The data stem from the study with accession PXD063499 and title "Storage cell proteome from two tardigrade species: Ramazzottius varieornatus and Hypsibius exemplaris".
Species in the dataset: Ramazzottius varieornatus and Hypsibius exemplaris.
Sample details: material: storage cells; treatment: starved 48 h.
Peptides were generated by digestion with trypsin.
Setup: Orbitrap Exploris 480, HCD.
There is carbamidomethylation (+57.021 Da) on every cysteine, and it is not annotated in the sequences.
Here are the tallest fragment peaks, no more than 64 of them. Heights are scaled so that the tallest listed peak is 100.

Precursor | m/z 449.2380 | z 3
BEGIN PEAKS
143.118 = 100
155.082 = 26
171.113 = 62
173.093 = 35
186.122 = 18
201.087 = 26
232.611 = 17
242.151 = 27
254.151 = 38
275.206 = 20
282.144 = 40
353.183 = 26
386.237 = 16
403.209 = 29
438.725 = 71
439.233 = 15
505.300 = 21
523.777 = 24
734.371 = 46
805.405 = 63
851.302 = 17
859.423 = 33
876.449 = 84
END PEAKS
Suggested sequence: EAVAVAANDTEKK - firm
Chemical formula: C56H96N16O22; Calculated mass: 1344.6885 Da; Precursor mass error: +2.7 ppm; Matched intensity: 85%; Bonds covered: 7 of 12; Measured neutral mass: 1344.692 Da
Fragment annotation:
BEGIN PEAKS
143.118 = 100 "internal AV-CO"
155.082 = 26 "?"
171.113 = 62 "internal AV"
173.093 = 35 "a2"
186.122 = 18 "?"
201.087 = 26 "b2"
232.611 = 17 "?"
242.151 = 27 "internal AVA"
254.151 = 38 "?"
275.206 = 20 "y2"
282.144 = 40 "b3-H2O"
353.183 = 26 "b4-H2O"
386.237 = 16 "y3-H2O"
403.209 = 29 "y7²⁺"
438.725 = 71 "y8²⁺"
439.233 = 15 "?"
505.300 = 21 "y4"
523.777 = 24 "y10²⁺"
734.371 = 46 "y6"
805.405 = 63 "y7"
851.302 = 17 "?"
859.423 = 33 "y8-NH3"
876.449 = 84 "y8"
END PEAKS